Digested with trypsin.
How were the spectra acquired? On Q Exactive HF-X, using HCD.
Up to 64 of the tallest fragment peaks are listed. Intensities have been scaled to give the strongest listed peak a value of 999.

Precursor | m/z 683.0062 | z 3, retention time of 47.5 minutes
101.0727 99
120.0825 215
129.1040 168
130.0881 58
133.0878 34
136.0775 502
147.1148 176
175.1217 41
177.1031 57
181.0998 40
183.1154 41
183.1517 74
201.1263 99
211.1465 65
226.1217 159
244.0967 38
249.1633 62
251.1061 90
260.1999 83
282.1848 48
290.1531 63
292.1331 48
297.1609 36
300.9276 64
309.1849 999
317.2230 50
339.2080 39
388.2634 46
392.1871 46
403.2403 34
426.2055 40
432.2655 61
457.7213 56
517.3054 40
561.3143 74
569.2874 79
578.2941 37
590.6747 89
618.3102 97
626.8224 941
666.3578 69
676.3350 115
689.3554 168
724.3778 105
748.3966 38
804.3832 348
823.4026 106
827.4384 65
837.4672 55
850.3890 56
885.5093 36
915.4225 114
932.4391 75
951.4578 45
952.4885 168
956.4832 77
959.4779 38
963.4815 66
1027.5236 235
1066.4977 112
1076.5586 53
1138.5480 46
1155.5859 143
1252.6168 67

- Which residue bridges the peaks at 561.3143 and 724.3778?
  Here the gap is 163.0635, a match for tyrosine (Y) with its residue mass of 163.0633.

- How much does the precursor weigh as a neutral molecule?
  The neutral mass is 2045.997 Da, from (m/z − 1.00728) × 3.

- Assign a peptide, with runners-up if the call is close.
  GFKVEYLDYQDGDEAGIK (very strong)

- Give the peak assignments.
  136.0775 -> Y immonium, 804.3832 -> y8, 120.0825 -> F immonium, 147.1148 -> y1, 129.1040 -> y1-H2O, 689.3554 -> y7, 952.4885 -> b8, 915.4225 -> y9-NH3, 724.3778 -> b6, 101.0727 -> Q immonium, 260.1999 -> y2, 932.4391 -> y9, 561.3143 -> b5, 432.2655 -> b4, 130.0881 -> y1-NH3, 177.1031 -> a2, 457.7213 -> y9-H2O^2+, 837.4672 -> b7, 317.2230 -> y3, 392.1871 -> VEY internal, 388.2634 -> y4, 517.3054 -> y5

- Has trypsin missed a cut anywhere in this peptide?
  Missed cleavages: 1; C-terminal to K3.

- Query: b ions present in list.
  b4, b5, b6, b7 and b8.

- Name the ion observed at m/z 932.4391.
  Identity of m/z 932.4391: y9 - the last 9 residues (QDGDEAGIK), charge 1+.

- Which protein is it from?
  Peptide chain release factor 2 (prfB, A0AAW9K2R8, Carnobacterium maltaromaticum), residues 159 to 176.